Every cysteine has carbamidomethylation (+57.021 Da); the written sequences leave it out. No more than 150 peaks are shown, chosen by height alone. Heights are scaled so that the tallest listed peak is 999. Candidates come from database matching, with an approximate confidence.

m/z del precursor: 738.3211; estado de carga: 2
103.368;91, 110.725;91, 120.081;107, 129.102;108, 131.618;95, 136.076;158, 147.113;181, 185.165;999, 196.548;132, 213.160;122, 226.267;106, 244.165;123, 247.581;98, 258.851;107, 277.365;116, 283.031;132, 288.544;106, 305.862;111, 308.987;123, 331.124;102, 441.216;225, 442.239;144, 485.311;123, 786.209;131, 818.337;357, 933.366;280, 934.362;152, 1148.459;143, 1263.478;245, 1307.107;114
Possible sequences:
#1 LVDSENFDDYMK [fairly high]
Calculated mass: 1474.6286 Da; Precursor error: -0.7 ppm; Explained intensity: 54%; Backbone bonds with an ion: 5 of 11; Source protein: Cellular retinoic acid-binding protein 1 (FABP7, A0A671X6P2); Position in protein: 11-22; Organism: Sparus aurata
Fragment annotation: 120.081 (immonium F), 129.102 (y1-H2O), 136.076 (immonium Y), 147.113 (y1), 185.165 (a2), 213.160 (b2), 331.124 (int(SEN)), 441.216 (y3), 818.337 (y6), 1148.459 (y9), 1263.478 (y10)

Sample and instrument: Sample from Sparus aurata. The digestion used trypsin. Tandem mass spectra were obtained on Q Exactive.